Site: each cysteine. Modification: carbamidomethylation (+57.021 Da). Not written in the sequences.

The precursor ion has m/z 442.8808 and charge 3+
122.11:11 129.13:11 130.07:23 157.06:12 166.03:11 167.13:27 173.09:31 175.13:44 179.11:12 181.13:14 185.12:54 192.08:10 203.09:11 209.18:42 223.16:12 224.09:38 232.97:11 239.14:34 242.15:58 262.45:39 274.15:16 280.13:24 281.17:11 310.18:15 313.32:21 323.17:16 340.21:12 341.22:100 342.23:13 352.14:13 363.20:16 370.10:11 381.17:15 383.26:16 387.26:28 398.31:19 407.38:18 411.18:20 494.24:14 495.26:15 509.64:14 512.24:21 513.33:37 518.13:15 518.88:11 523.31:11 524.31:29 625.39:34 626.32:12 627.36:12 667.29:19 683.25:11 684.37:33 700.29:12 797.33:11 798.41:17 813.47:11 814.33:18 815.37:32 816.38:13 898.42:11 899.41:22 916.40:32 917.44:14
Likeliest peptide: MAAHTMGNATVGR[Label:13C(6)15N(4)]
Certainty: 0.99
Alternatives: none
Modifications: a heavy SILAC label on R13; Chemical formula: C46[13C]6H89N15[15N]4O17S2; From protein: Lamina-associated polypeptide 2, isoform alpha (TMPO, P42166); Position in protein: 638-650; Taxon: Homo sapiens; Precursor neutral mass: 1325.621 Da
Matched peaks: y3 = 341.22, y2 = 242.15, y1 = 185.12, a2 = 175.13, y2-H2O = 224.09, y5 = 513.33, y7 = 684.37, y8 = 815.37, y9 = 916.40, y1-H2O = 167.13, y9-NH3 = 899.41, b6-H2O 2+ = 313.32, b5 = 512.24, b4 = 411.18, b8 = 814.33, y8-NH3 = 798.41, y3-H2O = 323.17, b3 = 274.15, y5-H2O = 495.26, y9 13C = 917.44, y8 13C = 816.38, b7 = 700.29, b2 = 203.09

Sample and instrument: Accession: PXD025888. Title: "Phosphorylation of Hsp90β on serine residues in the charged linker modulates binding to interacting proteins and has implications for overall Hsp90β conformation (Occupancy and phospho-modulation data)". The sample was obtained from Homo sapiens. MS used: Orbitrap Fusion. Low-resolution MS/MS; allow 0.5 m/z on fragment masses.